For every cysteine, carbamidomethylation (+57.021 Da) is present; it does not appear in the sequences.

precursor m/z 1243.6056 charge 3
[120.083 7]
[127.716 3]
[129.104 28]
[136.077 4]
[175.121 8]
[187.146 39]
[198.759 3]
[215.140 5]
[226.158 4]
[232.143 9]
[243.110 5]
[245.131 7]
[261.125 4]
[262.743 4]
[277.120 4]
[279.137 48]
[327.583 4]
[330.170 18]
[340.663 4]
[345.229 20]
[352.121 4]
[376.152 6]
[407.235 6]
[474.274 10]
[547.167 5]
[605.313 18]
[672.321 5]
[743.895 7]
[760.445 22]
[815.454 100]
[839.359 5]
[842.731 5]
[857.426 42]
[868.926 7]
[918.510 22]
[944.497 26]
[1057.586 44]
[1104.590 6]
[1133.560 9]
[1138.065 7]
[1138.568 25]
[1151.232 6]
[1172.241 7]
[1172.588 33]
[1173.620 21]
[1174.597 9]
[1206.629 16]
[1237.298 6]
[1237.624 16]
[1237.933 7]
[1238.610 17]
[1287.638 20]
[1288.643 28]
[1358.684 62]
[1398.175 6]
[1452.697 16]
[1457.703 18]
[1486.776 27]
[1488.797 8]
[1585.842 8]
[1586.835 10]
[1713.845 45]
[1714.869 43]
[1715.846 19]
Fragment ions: 175.121 (y1 +R), 232.143 (y2 +G), 345.229 (y3 +L), 474.274 (y4 +E), 605.313 (y5 +M), 815.454 (y7 +PI), 944.497 (y8 +E), 1057.586 (y9 +L), 1287.638 (y11 +DD), 1358.684 (y12 +A), 1486.776 (y13 +K), 743.895 (y13 2+), 1585.842 (y14 +V), 1714.869 (y15 +E), 1138.568 (y20 2+), 1238.610 (y22 2+ +SI), 1457.703 (b26 2+), 868.926 (b16-NH3 2+), 1237.624 (prec-H2O 3+), 1237.933 (prec-NH3 3+), 277.120 (internal FE), 120.083 (imm F), 1288.643 (y11 M+1), 1586.835 (y14 M+1)
Candidates:
1. PPRDLDSKACISIGNQ[+0.9840]NFEVKADDLEPIMELGR 35%
2. PPRDLDSKACISIGN[+0.9840]QNFEVKADDLEPIMELGR 30%
3. PPRDLDSKACISIGNQN[+0.9840]FEVKADDLEPIMELGR 20%
These differ only in where the modification sits.

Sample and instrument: The sample under study is from Homo sapiens. The experiment used HCD for fragmentation.